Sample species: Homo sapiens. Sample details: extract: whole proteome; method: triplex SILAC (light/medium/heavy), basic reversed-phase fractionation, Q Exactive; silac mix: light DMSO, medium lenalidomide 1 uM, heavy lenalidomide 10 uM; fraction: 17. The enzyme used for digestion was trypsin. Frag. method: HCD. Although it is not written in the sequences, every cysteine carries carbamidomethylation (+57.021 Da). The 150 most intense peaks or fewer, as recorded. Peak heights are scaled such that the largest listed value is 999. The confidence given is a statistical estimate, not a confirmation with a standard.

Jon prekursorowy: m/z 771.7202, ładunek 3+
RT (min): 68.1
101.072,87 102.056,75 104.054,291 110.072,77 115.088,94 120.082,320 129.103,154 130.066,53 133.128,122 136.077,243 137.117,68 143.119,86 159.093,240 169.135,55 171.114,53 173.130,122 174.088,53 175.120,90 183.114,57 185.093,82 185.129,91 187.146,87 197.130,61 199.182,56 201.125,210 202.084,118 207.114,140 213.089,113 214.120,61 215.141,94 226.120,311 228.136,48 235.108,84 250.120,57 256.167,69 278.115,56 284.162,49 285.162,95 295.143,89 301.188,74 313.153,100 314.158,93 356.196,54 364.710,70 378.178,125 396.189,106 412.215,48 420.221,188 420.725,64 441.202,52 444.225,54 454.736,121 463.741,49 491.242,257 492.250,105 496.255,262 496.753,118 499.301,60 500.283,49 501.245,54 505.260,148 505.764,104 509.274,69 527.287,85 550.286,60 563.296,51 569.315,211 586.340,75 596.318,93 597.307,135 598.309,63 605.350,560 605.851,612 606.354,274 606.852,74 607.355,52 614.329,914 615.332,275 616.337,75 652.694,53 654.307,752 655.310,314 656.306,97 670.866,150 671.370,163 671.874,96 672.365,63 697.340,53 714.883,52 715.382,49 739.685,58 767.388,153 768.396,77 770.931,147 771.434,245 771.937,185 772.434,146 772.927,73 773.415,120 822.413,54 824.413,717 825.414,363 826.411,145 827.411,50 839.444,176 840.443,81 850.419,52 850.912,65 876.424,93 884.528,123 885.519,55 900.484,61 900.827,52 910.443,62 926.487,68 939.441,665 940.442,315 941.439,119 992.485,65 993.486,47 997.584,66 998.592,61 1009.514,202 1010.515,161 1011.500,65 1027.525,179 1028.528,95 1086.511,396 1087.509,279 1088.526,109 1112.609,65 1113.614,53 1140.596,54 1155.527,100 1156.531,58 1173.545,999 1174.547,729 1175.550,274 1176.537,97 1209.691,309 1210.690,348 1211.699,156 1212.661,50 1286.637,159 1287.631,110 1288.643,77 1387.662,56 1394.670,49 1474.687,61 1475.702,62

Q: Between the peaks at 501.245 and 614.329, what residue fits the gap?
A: The gap equals 113.084 and corresponds to leucine or isoleucine (L/I), which has a residue mass of 113.084.

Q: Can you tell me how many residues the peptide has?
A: It contains 21 residues.

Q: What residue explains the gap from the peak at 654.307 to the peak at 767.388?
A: gap=113.081; residue=leucine or isoleucine (L/I); residue mass=113.084

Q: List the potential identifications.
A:
* NSNKGLPQSTISFDGIYANMR, near certain, 99%

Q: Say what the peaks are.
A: y1+ = 175.120, y4+ = 491.242, y5+ = 654.307, y6+ = 767.388, y7+ = 824.413, y8+ = 939.441, y9+ = 1086.511, y10+ = 1173.545, y11+ = 1286.637, y12+ = 1387.662, y15++ = 850.419, b2+ = 202.084, b4+ = 444.225, b5+ = 501.245, b6+ = 614.329, b7++ = 356.196, b8+ = 839.444, b8++ = 420.221, b9++ = 463.741, b10+ = 1027.525, b11+ = 1140.596, y10-H2O+ = 1155.527, b6-H2O+ = 596.318, b6-NH3+ = 597.307, b8-NH3+ = 822.413, b9-H2O++ = 454.736, b10-H2O+ = 1009.514, b10-H2O++ = 505.260, a2+ = 174.088, a11+ = 1112.609, int GL-CO = 143.119, int GL = 171.114, int IS-CO = 173.130, int IS-H2O = 183.114, int TI-CO = 187.146, int TI-H2O = 197.130, int IS = 201.125, int SF-CO = 207.114, int TI = 215.141, int PQ = 226.120, int SF = 235.108, int PQS-H2O = 295.143, int PQS = 313.153, int PQSTI = 527.287, imm. Q = 101.072, imm. M = 104.054, imm. F = 120.082, imm. Y = 136.077, b8++ iso1 = 420.725, b10-H2O++ iso1 = 505.764, b6-NH3+ iso1 = 598.309, b6+ iso1 = 615.332, b6+ iso2 = 616.337, y5+ iso1 = 655.310, y6+ iso1 = 768.396, y7+ iso1 = 825.414, y7+ iso2 = 826.411, y7+ iso3 = 827.411, b8+ iso1 = 840.443, y8+ iso1 = 940.442, y8+ iso2 = 941.439, b10-H2O+ iso1 = 1010.515, b10+ iso1 = 1028.528, y9+ iso1 = 1087.509, a11+ iso1 = 1113.614, y10-H2O+ iso1 = 1156.531, y10+ iso1 = 1174.547, y10+ iso2 = 1175.550, y11+ iso1 = 1287.631, y11+ iso2 = 1288.643